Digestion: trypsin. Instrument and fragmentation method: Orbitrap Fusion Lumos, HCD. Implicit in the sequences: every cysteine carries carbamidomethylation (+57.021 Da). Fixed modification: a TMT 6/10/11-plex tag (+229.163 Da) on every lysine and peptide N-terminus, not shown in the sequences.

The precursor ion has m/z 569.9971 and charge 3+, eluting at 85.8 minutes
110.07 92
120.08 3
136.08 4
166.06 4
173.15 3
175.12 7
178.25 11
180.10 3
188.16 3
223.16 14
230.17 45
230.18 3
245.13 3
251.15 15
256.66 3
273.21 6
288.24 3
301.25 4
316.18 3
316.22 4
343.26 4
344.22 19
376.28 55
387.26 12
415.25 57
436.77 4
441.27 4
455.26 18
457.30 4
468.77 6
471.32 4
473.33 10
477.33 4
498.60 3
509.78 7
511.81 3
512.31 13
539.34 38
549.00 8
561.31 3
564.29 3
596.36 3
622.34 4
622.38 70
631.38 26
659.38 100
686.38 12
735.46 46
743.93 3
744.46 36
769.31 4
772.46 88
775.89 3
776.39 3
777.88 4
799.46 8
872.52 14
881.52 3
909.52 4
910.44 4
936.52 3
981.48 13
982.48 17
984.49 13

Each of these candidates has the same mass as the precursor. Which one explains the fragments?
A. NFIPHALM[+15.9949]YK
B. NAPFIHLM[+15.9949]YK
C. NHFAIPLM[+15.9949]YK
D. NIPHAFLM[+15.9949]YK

Choice B, NAPFIHLM[+15.9949]YK.

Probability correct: 0.99
Marked peaks:
m/z 659.38: b(4)
m/z 110.07: immonium H
m/z 772.46: b(5)
m/z 622.38: y(3)-CH4SO
m/z 415.25: b(2)
m/z 376.28: y(1)
m/z 735.46: y(4)-CH4SO
m/z 230.17: whole tag
m/z 539.34: y(2)
m/z 744.46: a(5)
m/z 631.38: a(4)
m/z 344.22: b(1)
m/z 455.26: b(6)²⁺
m/z 251.15: int IH
m/z 223.16: int IH-CO
m/z 872.52: y(5)-CH4SO
m/z 512.31: b(3)
m/z 686.38: y(3)
m/z 387.26: a(2)
m/z 799.46: y(4)
m/z 468.77: y(5)²⁺
m/z 909.52: b(6)
m/z 136.08: immonium Y
m/z 436.77: y(5)-CH4SO²⁺
m/z 316.22: a(1)
m/z 511.81: b(7)²⁺
m/z 120.08: immonium F
m/z 936.52: y(5)
m/z 881.52: a(6)
m/z 245.13: int PF